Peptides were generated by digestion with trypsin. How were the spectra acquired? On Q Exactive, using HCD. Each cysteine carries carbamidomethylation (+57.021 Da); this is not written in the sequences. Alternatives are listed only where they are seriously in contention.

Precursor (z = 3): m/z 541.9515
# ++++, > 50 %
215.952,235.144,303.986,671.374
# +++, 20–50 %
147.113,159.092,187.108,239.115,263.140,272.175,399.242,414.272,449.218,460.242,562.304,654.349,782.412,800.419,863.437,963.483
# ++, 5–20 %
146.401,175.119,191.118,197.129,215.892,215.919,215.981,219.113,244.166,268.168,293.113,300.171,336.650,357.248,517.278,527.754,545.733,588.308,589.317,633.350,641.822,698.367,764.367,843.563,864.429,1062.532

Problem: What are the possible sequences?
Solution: YVWLVYEQEGPLK, 99%

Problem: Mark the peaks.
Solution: 147.113: y1 | 159.092: imm. W | 235.144: a2 | 263.140: b2 | 268.168: int GPL | 272.175: int WL-CO | 293.113: int YE | 300.171: int WL | 357.248: y3 | 399.242: int VWL | 414.272: y4 | 449.218: b3 | 562.304: b4 | 654.349: y6-NH3 | 671.374: y6 | 782.412: y7-H2O | 800.419: y7 | 963.483: y8

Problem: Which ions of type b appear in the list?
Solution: b2, b3 and b4.

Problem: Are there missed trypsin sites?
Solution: No.

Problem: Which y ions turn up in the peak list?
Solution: y1, y3, y4, y6, y7 and y8.

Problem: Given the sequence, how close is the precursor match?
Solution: Expected m/z 541.9521; deviation -1.1 ppm.